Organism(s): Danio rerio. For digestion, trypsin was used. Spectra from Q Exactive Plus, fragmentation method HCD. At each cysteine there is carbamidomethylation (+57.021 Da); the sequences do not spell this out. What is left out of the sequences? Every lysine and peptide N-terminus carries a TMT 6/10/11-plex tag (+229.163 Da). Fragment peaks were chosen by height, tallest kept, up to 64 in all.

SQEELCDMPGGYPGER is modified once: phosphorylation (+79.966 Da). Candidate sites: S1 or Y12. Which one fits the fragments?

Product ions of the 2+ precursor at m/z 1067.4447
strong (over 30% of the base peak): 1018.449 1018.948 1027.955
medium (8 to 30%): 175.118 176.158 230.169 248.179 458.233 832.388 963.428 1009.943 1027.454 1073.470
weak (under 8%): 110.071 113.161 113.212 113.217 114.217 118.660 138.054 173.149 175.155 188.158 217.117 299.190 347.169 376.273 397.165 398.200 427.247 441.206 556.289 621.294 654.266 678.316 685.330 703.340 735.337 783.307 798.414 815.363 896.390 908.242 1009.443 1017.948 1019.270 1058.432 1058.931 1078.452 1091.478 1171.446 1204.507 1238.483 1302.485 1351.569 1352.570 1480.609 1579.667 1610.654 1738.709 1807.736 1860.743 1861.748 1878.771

The site is S1: S[+79.9663]QEELCDMPGGYPGER. S1 accounts for y8 at 832.388, y9 at 963.428 and b7 at 1171.446, which Y12 cannot do.

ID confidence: 0.99
Fragment ions: 175.118 y1, 458.233 y4, 621.294 y5, 678.316 y6, 735.337 y7, 832.388 y8, 963.428 y9, 1078.452 y10, 1238.483 y11, 1351.569 y12, 1480.609 y13, 397.165 b1, 654.266 b3, 783.307 b4, 896.390 b5, 1171.446 b7, 1302.485 b8, 441.206 y4-NH3, 815.363 y8-NH3, 427.247 b2-H3PO4, 556.289 b3-H3PO4, 685.330 b4-H3PO4, 798.414 b5-H3PO4, 1073.470 b7-H3PO4, 1204.507 b8-H3PO4, 1018.449 precursor-H3PO4²⁺, 1058.432 precursor-H2O²⁺, 1058.931 precursor-NH3²⁺, 230.169 intact tag, 1018.948 precursor-H3PO4²⁺ isotope, 1352.570 y12 isotope